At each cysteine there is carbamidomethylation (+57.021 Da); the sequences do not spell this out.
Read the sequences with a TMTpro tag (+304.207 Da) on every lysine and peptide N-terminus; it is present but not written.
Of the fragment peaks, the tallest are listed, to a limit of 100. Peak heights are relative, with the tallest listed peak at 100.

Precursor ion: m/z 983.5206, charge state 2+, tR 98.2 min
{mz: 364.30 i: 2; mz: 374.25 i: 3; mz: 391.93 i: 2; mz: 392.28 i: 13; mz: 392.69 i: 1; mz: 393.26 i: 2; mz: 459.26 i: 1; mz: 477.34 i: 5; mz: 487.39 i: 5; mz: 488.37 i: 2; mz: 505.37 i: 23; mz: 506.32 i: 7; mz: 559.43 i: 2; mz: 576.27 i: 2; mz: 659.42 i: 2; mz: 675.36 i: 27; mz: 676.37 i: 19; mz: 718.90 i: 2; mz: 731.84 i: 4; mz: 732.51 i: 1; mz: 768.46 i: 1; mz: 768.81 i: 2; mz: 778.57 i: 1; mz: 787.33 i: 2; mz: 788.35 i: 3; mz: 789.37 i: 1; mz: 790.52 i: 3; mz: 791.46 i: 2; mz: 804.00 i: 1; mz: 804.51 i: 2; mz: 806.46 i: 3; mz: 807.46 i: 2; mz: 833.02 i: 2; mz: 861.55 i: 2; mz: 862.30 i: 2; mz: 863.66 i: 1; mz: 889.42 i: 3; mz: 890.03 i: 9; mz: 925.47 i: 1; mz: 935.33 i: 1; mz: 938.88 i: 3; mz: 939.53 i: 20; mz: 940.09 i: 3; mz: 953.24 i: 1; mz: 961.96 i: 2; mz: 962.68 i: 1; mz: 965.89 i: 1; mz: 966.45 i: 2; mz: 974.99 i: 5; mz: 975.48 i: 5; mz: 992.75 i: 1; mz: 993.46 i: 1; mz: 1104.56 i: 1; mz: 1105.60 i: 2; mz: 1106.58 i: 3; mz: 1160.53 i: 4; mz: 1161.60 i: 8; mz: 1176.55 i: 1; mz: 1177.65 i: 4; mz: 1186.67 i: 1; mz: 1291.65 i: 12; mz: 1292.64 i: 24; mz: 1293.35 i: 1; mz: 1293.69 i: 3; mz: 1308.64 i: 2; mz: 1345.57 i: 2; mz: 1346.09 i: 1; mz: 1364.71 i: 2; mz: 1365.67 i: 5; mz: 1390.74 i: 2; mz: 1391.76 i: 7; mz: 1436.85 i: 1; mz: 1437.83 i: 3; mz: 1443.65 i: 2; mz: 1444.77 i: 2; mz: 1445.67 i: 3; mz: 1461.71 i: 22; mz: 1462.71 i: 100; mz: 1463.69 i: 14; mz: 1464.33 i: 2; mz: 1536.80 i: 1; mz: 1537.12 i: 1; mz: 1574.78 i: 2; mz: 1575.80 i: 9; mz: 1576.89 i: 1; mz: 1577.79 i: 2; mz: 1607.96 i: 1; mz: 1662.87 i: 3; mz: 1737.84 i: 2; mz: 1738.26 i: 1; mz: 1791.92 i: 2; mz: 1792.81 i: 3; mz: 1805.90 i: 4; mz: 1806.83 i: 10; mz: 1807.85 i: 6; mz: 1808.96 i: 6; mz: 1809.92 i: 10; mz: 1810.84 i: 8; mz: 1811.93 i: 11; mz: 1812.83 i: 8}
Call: SIPGFGELADVWNTR, confident, 99%
Mods: only the fixed ones
Formula: C83[13C]7H137N21[15N]2O26
Calculated monoisotopic mass: 1965.0281 Da
Mass error: -0.7 ppm
Intensity explained: 28%
Bonds covered: 9 of 14
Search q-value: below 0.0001
Taxon: Streptomyces formicae
Interpreted peaks: 675.36 y5+, 505.37 b2+, 1461.71 y13+, 392.28 b1+, 1291.65 b10+, 506.32 b2+ isotope, 487.39 b2-H2O+, 477.34 a2+, 1160.53 y10+, 790.52 y6+, 1662.87 a13+, 806.46 b5+, 1792.81 b14+ isotope, 861.55 y7+, 576.27 y4+, 1364.71 y12+, 364.30 a1+, 1444.77 y13-NH3+, 791.46 y6+ isotope, 1791.92 b14+, 1390.74 b11+, 488.37 b2-H2O+ isotope, 1105.60 b8+

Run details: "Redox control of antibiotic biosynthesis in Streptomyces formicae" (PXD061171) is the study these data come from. The origin of the sample is Streptomyces formicae. Experimental condition: material: whole-cell biomass; medium: SFM agar; time: 5 days growth. Proteins were cut into peptides with trypsin. The instrument was Orbitrap Eclipse, and the fragmentation method was CID. Fragment m/z values are accurate only to about 0.5.